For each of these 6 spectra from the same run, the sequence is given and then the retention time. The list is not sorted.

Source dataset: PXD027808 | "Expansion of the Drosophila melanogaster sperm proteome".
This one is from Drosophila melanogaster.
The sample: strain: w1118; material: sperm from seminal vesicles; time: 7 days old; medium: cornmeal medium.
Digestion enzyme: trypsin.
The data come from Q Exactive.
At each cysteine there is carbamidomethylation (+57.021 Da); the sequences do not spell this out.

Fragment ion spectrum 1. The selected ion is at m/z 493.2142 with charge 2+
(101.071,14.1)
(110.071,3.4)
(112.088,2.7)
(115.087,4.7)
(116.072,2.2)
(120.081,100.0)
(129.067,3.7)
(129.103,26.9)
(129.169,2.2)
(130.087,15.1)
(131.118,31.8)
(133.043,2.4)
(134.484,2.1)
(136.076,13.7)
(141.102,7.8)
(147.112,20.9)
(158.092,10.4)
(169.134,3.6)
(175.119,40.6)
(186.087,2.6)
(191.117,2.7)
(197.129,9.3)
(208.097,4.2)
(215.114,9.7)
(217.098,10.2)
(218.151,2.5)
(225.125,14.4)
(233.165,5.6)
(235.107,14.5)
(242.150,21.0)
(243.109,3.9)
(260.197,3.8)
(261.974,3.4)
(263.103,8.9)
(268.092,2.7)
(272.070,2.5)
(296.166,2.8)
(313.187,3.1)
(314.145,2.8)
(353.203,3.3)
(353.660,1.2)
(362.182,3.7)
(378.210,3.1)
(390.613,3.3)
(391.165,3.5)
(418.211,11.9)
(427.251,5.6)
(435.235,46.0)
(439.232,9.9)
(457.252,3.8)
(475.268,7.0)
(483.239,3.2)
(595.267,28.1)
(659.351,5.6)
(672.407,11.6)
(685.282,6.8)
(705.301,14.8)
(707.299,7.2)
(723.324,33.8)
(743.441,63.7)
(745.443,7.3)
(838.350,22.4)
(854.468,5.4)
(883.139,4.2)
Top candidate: FDQCPYR (prob. 98%)
Fragment annotation:
(101.071,14.1) (imm Q)
(110.071,3.4) (?)
(112.088,2.7) (imm R-NH3)
(115.087,4.7) (?)
(116.072,2.2) (?)
(120.081,100.0) (imm F)
(129.067,3.7) (?)
(129.103,26.9) (?)
(129.169,2.2) (?)
(130.087,15.1) (?)
(131.118,31.8) (?)
(133.043,2.4) (imm C(cam))
(134.484,2.1) (?)
(136.076,13.7) (imm Y)
(141.102,7.8) (?)
(147.112,20.9) (?)
(158.092,10.4) (y1-NH3+)
(169.134,3.6) (?)
(175.119,40.6) (y1+)
(186.087,2.6) (?)
(191.117,2.7) (?)
(197.129,9.3) (?)
(208.097,4.2) (?)
(215.114,9.7) (?)
(217.098,10.2) (?)
(218.151,2.5) (?)
(225.125,14.4) (?)
(233.165,5.6) (?)
(235.107,14.5) (a2+)
(242.150,21.0) (?)
(243.109,3.9) (?)
(260.197,3.8) (?)
(261.974,3.4) (?)
(263.103,8.9) (b2+)
(268.092,2.7) (?)
(272.070,2.5) (?)
(296.166,2.8) (?)
(313.187,3.1) (?)
(314.145,2.8) (?)
(353.203,3.3) (?)
(353.660,1.2) (?)
(362.182,3.7) (?)
(378.210,3.1) (?)
(390.613,3.3) (?)
(391.165,3.5) (b3+)
(418.211,11.9) (y3-NH3+)
(427.251,5.6) (?)
(435.235,46.0) (y3+)
(439.232,9.9) (?)
(457.252,3.8) (?)
(475.268,7.0) (?)
(483.239,3.2) (?)
(595.267,28.1) (y4+)
(659.351,5.6) (?)
(672.407,11.6) (?)
(685.282,6.8) (?)
(705.301,14.8) (?)
(707.299,7.2) (?)
(723.324,33.8) (y5+)
(743.441,63.7) (?)
(745.443,7.3) (?)
(838.350,22.4) (y6+)
(854.468,5.4) (?)
(883.139,4.2) (?)
Recorded at 37.4 min

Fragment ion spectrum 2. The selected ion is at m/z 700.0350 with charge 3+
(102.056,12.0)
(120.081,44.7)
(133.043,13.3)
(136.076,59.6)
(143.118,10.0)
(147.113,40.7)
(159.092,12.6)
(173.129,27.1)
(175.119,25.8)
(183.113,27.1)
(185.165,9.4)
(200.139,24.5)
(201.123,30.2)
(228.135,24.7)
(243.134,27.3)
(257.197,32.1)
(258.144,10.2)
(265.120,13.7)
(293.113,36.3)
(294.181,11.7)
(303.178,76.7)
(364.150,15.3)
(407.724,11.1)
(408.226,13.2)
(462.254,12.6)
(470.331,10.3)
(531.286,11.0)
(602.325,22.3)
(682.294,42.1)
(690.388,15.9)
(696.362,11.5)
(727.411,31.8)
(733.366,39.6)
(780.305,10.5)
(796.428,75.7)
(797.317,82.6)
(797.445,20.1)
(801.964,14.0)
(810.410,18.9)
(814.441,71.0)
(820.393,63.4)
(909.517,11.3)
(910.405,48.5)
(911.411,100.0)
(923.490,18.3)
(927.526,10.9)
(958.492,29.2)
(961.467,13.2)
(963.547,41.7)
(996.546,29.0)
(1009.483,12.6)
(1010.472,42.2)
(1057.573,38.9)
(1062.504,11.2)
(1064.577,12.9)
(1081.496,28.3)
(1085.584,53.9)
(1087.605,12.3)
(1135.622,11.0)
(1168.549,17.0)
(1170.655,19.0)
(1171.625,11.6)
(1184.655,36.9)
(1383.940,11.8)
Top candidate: NKLNPNEIIELSMAIDQR (prob. 98%)
Fragment annotation:
(102.056,12.0) (imm E)
(120.081,44.7) (?)
(133.043,13.3) (?)
(136.076,59.6) (?)
(143.118,10.0) (?)
(147.113,40.7) (?)
(159.092,12.6) (?)
(173.129,27.1) (?)
(175.119,25.8) (y1+)
(183.113,27.1) (?)
(185.165,9.4) (?)
(200.139,24.5) (?)
(201.123,30.2) (?)
(228.135,24.7) (?)
(243.134,27.3) (?)
(257.197,32.1) (?)
(258.144,10.2) (?)
(265.120,13.7) (?)
(293.113,36.3) (?)
(294.181,11.7) (?)
(303.178,76.7) (y2+)
(364.150,15.3) (?)
(407.724,11.1) (?)
(408.226,13.2) (?)
(462.254,12.6) (b8++)
(470.331,10.3) (?)
(531.286,11.0) (y4+)
(602.325,22.3) (y5+)
(682.294,42.1) (?)
(690.388,15.9) (?)
(696.362,11.5) (?)
(727.411,31.8) (?)
(733.366,39.6) (y6+)
(780.305,10.5) (?)
(796.428,75.7) (?)
(797.317,82.6) (?)
(797.445,20.1) (?)
(801.964,14.0) (?)
(810.410,18.9) (b7+)
(814.441,71.0) (?)
(820.393,63.4) (y7+)
(909.517,11.3) (?)
(910.405,48.5) (?)
(911.411,100.0) (?)
(923.490,18.3) (b8+)
(927.526,10.9) (?)
(958.492,29.2) (?)
(961.467,13.2) (?)
(963.547,41.7) (?)
(996.546,29.0) (?)
(1009.483,12.6) (?)
(1010.472,42.2) (?)
(1057.573,38.9) (?)
(1062.504,11.2) (y9+)
(1064.577,12.9) (?)
(1081.496,28.3) (?)
(1085.584,53.9) (?)
(1087.605,12.3) (?)
(1135.622,11.0) (?)
(1168.549,17.0) (?)
(1170.655,19.0) (?)
(1171.625,11.6) (?)
(1184.655,36.9) (?)
(1383.940,11.8) (?)
Further peaks fit a co-eluting peptide: LRDGITASISAVLDCNNFK (3+), giving 147.11 -> y1+ | 294.18 -> y2+ | 408.23 -> y3+ | 682.29 -> y5+ | 727.41 -> b7+ | 814.44 -> b8+ | 910.41 -> y7+ | 927.53 -> b9+ | 1009.48 -> y8+
Recorded at 80.8 min

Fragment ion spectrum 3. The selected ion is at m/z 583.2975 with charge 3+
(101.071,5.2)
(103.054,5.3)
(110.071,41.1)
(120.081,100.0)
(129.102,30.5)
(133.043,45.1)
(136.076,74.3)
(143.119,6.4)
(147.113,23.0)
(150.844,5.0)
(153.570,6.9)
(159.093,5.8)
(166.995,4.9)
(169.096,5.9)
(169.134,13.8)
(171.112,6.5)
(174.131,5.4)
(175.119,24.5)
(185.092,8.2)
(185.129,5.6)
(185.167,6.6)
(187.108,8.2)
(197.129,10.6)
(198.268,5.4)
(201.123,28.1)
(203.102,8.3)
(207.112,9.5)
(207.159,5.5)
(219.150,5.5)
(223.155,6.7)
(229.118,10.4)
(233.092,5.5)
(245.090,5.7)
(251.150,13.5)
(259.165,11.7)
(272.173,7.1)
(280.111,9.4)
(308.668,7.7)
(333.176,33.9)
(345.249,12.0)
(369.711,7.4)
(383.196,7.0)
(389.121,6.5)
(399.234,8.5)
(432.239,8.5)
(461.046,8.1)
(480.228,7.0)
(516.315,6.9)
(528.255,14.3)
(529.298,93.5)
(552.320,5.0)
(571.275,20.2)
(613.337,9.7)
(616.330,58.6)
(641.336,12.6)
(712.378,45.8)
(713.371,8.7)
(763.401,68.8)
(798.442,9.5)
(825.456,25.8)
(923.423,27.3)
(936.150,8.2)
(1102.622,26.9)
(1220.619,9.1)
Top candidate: YNLHIALCFSPVGEK (prob. 99%)
Fragment annotation:
(101.071,5.2) (?)
(103.054,5.3) (?)
(110.071,41.1) (imm H)
(120.081,100.0) (imm F)
(129.102,30.5) (y1-H2O+)
(133.043,45.1) (imm C(cam))
(136.076,74.3) (imm Y)
(143.119,6.4) (?)
(147.113,23.0) (y1+)
(150.844,5.0) (?)
(153.570,6.9) (?)
(159.093,5.8) (?)
(166.995,4.9) (?)
(169.096,5.9) (?)
(169.134,13.8) (internal PV-CO)
(171.112,6.5) (?)
(174.131,5.4) (?)
(175.119,24.5) (?)
(185.092,8.2) (internal SP)
(185.129,5.6) (internal IA)
(185.167,6.6) (?)
(187.108,8.2) (?)
(197.129,10.6) (internal PV)
(198.268,5.4) (?)
(201.123,28.1) (?)
(203.102,8.3) (?)
(207.112,9.5) (?)
(207.159,5.5) (?)
(219.150,5.5) (?)
(223.155,6.7) (internal LH-CO)
(229.118,10.4) (?)
(233.092,5.5) (?)
(245.090,5.7) (?)
(251.150,13.5) (internal LH)
(259.165,11.7) (?)
(272.173,7.1) (?)
(280.111,9.4) (?)
(308.668,7.7) (y6++)
(333.176,33.9) (y3+)
(345.249,12.0) (?)
(369.711,7.4) (?)
(383.196,7.0) (?)
(389.121,6.5) (?)
(399.234,8.5) (?)
(432.239,8.5) (y4+)
(461.046,8.1) (?)
(480.228,7.0) (?)
(516.315,6.9) (?)
(528.255,14.3) (b4+)
(529.298,93.5) (y5+)
(552.320,5.0) (?)
(571.275,20.2) (?)
(613.337,9.7) (?)
(616.330,58.6) (y6+)
(641.336,12.6) (b5+)
(712.378,45.8) (b6+)
(713.371,8.7) (?)
(763.401,68.8) (y7+)
(798.442,9.5) (?)
(825.456,25.8) (b7+)
(923.423,27.3) (y8+)
(936.150,8.2) (?)
(1102.622,26.9) (?)
(1220.619,9.1) (y11+)
Recorded at 73.4 min

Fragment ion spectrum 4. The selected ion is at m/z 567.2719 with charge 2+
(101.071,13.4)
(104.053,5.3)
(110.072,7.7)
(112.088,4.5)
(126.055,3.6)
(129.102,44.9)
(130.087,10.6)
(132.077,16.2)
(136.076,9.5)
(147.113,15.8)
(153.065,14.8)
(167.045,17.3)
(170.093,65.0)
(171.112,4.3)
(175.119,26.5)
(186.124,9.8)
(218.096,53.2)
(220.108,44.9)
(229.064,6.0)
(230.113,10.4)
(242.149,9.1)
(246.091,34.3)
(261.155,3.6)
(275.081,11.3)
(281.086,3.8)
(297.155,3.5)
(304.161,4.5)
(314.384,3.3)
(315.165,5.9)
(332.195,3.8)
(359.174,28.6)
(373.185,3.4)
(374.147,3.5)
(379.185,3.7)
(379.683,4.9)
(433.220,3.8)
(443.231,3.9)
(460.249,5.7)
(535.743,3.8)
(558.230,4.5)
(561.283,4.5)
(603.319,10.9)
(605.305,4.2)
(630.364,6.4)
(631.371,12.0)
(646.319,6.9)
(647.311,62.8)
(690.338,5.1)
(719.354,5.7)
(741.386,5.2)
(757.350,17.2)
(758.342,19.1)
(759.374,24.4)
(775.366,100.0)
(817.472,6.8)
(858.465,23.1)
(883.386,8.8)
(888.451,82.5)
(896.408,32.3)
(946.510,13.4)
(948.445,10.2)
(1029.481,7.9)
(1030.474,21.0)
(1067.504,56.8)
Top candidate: NMLQSQQER (prob. 99%)
Fragment annotation:
(101.071,13.4) (imm Q)
(104.053,5.3) (imm M)
(110.072,7.7) (?)
(112.088,4.5) (imm R-NH3)
(126.055,3.6) (?)
(129.102,44.9) (?)
(130.087,10.6) (?)
(132.077,16.2) (?)
(136.076,9.5) (?)
(147.113,15.8) (?)
(153.065,14.8) (?)
(167.045,17.3) (?)
(170.093,65.0) (?)
(171.112,4.3) (?)
(175.119,26.5) (y1+)
(186.124,9.8) (?)
(218.096,53.2) (a2+)
(220.108,44.9) (?)
(229.064,6.0) (b2-NH3+)
(230.113,10.4) (?)
(242.149,9.1) (internal LQ)
(246.091,34.3) (b2+)
(261.155,3.6) (?)
(275.081,11.3) (?)
(281.086,3.8) (?)
(297.155,3.5) (?)
(304.161,4.5) (y2+)
(314.384,3.3) (?)
(315.165,5.9) (?)
(332.195,3.8) (?)
(359.174,28.6) (b3+)
(373.185,3.4) (?)
(374.147,3.5) (?)
(379.185,3.7) (y6-H2O++)
(379.683,4.9) (?)
(433.220,3.8) (?)
(443.231,3.9) (?)
(460.249,5.7) (?)
(535.743,3.8) (?)
(558.230,4.5) (?)
(561.283,4.5) (?)
(603.319,10.9) (?)
(605.305,4.2) (?)
(630.364,6.4) (?)
(631.371,12.0) (?)
(646.319,6.9) (?)
(647.311,62.8) (y5+)
(690.338,5.1) (?)
(719.354,5.7) (?)
(741.386,5.2) (?)
(757.350,17.2) (y6-H2O+)
(758.342,19.1) (y6-NH3+)
(759.374,24.4) (?)
(775.366,100.0) (y6+)
(817.472,6.8) (?)
(858.465,23.1) (?)
(883.386,8.8) (?)
(888.451,82.5) (y7+)
(896.408,32.3) (?)
(946.510,13.4) (?)
(948.445,10.2) (?)
(1029.481,7.9) (?)
(1030.474,21.0) (?)
(1067.504,56.8) (?)
Recorded at 33.4 min

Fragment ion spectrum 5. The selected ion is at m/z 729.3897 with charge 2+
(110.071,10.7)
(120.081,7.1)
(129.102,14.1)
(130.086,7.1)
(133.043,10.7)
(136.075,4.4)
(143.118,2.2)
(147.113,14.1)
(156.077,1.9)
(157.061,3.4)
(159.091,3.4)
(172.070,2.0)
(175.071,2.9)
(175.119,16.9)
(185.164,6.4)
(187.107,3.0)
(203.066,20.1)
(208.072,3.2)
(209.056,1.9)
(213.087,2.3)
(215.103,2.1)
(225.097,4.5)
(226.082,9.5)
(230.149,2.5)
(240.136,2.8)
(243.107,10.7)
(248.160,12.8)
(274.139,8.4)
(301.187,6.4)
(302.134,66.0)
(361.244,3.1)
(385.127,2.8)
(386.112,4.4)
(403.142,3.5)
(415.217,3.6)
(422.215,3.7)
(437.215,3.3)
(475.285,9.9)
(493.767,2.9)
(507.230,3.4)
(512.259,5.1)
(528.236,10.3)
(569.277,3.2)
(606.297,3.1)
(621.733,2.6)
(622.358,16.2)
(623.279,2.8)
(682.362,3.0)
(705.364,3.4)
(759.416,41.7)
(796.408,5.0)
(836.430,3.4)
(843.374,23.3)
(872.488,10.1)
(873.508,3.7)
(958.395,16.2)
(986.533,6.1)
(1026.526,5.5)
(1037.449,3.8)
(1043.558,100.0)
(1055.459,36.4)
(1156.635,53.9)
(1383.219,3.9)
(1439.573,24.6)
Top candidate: SDVIGNIHFNLTK (prob. 99%)
Fragment annotation:
(110.071,10.7) (imm H)
(120.081,7.1) (imm F)
(129.102,14.1) (y1-H2O+)
(130.086,7.1) (y1-NH3+)
(133.043,10.7) (?)
(136.075,4.4) (?)
(143.118,2.2) (?)
(147.113,14.1) (y1+)
(156.077,1.9) (?)
(157.061,3.4) (?)
(159.091,3.4) (?)
(172.070,2.0) (internal GN)
(175.071,2.9) (a2+)
(175.119,16.9) (?)
(185.164,6.4) (?)
(187.107,3.0) (internal DV-CO)
(203.066,20.1) (b2+)
(208.072,3.2) (?)
(209.056,1.9) (?)
(213.087,2.3) (?)
(215.103,2.1) (internal DV)
(225.097,4.5) (?)
(226.082,9.5) (?)
(230.149,2.5) (y2-H2O+)
(240.136,2.8) (?)
(243.107,10.7) (?)
(248.160,12.8) (y2+)
(274.139,8.4) (a3+)
(301.187,6.4) (?)
(302.134,66.0) (b3+)
(361.244,3.1) (y3+)
(385.127,2.8) (?)
(386.112,4.4) (?)
(403.142,3.5) (?)
(415.217,3.6) (b4+)
(422.215,3.7) (internal GNIH)
(437.215,3.3) (?)
(475.285,9.9) (y4+)
(493.767,2.9) (y8++)
(507.230,3.4) (?)
(512.259,5.1) (internal NIHF)
(528.236,10.3) (?)
(569.277,3.2) (?)
(606.297,3.1) (?)
(621.733,2.6) (?)
(622.358,16.2) (y5+)
(623.279,2.8) (?)
(682.362,3.0) (?)
(705.364,3.4) (?)
(759.416,41.7) (y6+)
(796.408,5.0) (?)
(836.430,3.4) (b8+)
(843.374,23.3) (?)
(872.488,10.1) (y7+)
(873.508,3.7) (?)
(958.395,16.2) (?)
(986.533,6.1) (y8+)
(1026.526,5.5) (y9-NH3+)
(1037.449,3.8) (?)
(1043.558,100.0) (y9+)
(1055.459,36.4) (?)
(1156.635,53.9) (y10+)
(1383.219,3.9) (?)
(1439.573,24.6) (?)
Recorded at 63.9 min

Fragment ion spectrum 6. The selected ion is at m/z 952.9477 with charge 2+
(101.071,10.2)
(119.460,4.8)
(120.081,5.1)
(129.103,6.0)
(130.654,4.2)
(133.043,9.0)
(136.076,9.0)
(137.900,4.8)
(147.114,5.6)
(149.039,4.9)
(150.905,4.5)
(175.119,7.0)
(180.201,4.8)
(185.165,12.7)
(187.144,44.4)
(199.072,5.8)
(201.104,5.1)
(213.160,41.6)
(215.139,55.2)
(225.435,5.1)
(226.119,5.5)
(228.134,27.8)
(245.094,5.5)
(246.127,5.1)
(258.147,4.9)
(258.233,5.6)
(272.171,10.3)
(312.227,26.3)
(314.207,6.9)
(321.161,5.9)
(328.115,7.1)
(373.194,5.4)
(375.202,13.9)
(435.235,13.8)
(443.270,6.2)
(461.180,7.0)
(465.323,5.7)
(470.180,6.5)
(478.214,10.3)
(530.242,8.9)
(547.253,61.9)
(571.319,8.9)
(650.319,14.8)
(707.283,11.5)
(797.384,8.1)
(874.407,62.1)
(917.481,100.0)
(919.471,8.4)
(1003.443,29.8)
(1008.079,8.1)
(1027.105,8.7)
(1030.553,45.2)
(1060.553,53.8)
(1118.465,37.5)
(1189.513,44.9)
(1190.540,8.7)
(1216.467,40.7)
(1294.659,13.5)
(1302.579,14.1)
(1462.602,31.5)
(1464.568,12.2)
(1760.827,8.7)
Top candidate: LVVMCIADEPELECAR (prob. 99%)
Fragment annotation:
(101.071,10.2) (?)
(119.460,4.8) (?)
(120.081,5.1) (?)
(129.103,6.0) (?)
(130.654,4.2) (?)
(133.043,9.0) (imm C(cam))
(136.076,9.0) (?)
(137.900,4.8) (?)
(147.114,5.6) (?)
(149.039,4.9) (?)
(150.905,4.5) (?)
(175.119,7.0) (y1+)
(180.201,4.8) (?)
(185.165,12.7) (a2+)
(187.144,44.4) (?)
(199.072,5.8) (?)
(201.104,5.1) (?)
(213.160,41.6) (b2+)
(215.139,55.2) (?)
(225.435,5.1) (?)
(226.119,5.5) (?)
(228.134,27.8) (?)
(245.094,5.5) (?)
(246.127,5.1) (?)
(258.147,4.9) (?)
(258.233,5.6) (?)
(272.171,10.3) (?)
(312.227,26.3) (b3+)
(314.207,6.9) (?)
(321.161,5.9) (?)
(328.115,7.1) (?)
(373.194,5.4) (?)
(375.202,13.9) (?)
(435.235,13.8) (?)
(443.270,6.2) (b4+)
(461.180,7.0) (?)
(465.323,5.7) (?)
(470.180,6.5) (?)
(478.214,10.3) (?)
(530.242,8.9) (?)
(547.253,61.9) (?)
(571.319,8.9) (?)
(650.319,14.8) (?)
(707.283,11.5) (?)
(797.384,8.1) (?)
(874.407,62.1) (y7+)
(917.481,100.0) (?)
(919.471,8.4) (?)
(1003.443,29.8) (y8+)
(1008.079,8.1) (?)
(1027.105,8.7) (?)
(1030.553,45.2) (?)
(1060.553,53.8) (?)
(1118.465,37.5) (y9+)
(1189.513,44.9) (y10+)
(1190.540,8.7) (?)
(1216.467,40.7) (?)
(1294.659,13.5) (?)
(1302.579,14.1) (y11+)
(1462.602,31.5) (y12+)
(1464.568,12.2) (?)
(1760.827,8.7) (?)
Recorded at 73.0 min